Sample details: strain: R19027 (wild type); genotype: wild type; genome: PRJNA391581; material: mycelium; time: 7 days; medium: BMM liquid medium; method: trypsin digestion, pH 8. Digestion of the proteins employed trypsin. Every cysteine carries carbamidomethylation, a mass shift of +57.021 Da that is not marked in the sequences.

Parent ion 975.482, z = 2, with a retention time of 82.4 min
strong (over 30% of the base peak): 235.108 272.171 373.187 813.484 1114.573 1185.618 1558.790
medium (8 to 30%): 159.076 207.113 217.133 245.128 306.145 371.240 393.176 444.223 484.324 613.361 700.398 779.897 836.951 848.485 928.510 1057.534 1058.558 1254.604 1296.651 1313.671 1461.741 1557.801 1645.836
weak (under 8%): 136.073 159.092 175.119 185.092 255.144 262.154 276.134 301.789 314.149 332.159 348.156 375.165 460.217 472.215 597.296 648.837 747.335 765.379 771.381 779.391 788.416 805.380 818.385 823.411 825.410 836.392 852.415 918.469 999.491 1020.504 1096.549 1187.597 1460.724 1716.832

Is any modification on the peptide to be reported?
Modifications to report: none.

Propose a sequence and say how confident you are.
{"SFASPFQAGEDLSEIVPR": "99%"}

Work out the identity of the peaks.
159.076: int. AS; 175.119: y1+; 185.092: int. SP; 207.113: a2+; 217.133: int. PF-CO; 235.108: b2+; 245.128: int. PF; 255.144: y2-NH3+; 272.171: y2+; 276.134: int. FQ; 306.145: b3+; 314.149: int. SPF-H2O; 332.159: int. SPF; 371.240: y3+; 373.187: int. PFQ; 375.165: b4-H2O+; 393.176: b4+; 444.223: int. PFQA; 460.217: int. SPFQ; 472.215: b5-H2O+; 484.324: y4+; 613.361: y5+; 700.398: y6+; 779.391: y14++; 813.484: y7+; 818.385: b8-H2O+; 836.392: b8+; 928.510: y8+; 1114.573: y10+; 1185.618: y11+; 1296.651: y12-NH3+; 1313.671: y12+; 1460.724: y13+; 1557.801: y14+

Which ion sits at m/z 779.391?
m/z 779.391 = y14++; the last 14 residues (PFQAGEDLSEIVPR), charge 2+.

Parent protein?
NAD-dependent epimerase/dehydratase domain-containing protein (SMACR_01192, A0A8S8ZX37), residues 299 to 316.

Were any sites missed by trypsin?
Zero.